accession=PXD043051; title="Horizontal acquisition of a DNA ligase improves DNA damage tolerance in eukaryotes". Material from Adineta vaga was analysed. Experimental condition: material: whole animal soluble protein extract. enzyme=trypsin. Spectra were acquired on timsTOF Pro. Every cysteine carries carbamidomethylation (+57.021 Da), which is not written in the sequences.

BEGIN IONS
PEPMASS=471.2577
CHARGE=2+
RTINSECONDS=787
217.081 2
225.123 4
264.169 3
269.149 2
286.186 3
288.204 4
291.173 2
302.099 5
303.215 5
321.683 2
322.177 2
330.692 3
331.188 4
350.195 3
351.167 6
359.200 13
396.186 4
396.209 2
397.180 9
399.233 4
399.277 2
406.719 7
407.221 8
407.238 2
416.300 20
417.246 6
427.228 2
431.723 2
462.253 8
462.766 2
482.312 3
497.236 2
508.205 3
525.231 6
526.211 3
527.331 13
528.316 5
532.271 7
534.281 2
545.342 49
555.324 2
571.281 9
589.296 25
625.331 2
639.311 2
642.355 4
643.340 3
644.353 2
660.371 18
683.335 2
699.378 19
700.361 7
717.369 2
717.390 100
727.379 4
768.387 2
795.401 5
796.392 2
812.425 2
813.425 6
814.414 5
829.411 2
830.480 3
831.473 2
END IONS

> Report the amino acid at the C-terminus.
Lysine (K)

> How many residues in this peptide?
Peptide length = 8 residues.

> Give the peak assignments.
303.215 y2, 416.300 y3, 545.342 y4, 660.371 y5, 330.692 y5^2+, 717.390 y6, 359.200 y6^2+, 830.480 y7, 225.123 b2, 526.211 b5, 795.401 b7, 286.186 y2-NH3, 399.277 y3-NH3, 527.331 y4-H2O, 528.316 y4-NH3, 264.169 y4-H2O^2+, 642.355 y5-H2O, 643.340 y5-NH3, 321.683 y5-H2O^2+, 322.177 y5-NH3^2+, 699.378 y6-H2O, 700.361 y6-NH3, 350.195 y6-H2O^2+, 508.205 b5-H2O, 462.253 precursor-H2O^2+, 302.099 GDE internal, 399.233 ELR internal

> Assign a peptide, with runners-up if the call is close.
[Gln->pyro-Glu]-QIGDELRK
Estimated probability: 99%

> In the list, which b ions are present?
b2, b5 and b7.

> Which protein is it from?
Aldehyde dehydrogenase domain-containing protein (EDS130_LOCUS41485, A0A815RWS8, Adineta ricciae), residues 118 to 125 (not unique: other genes encoding it, 5).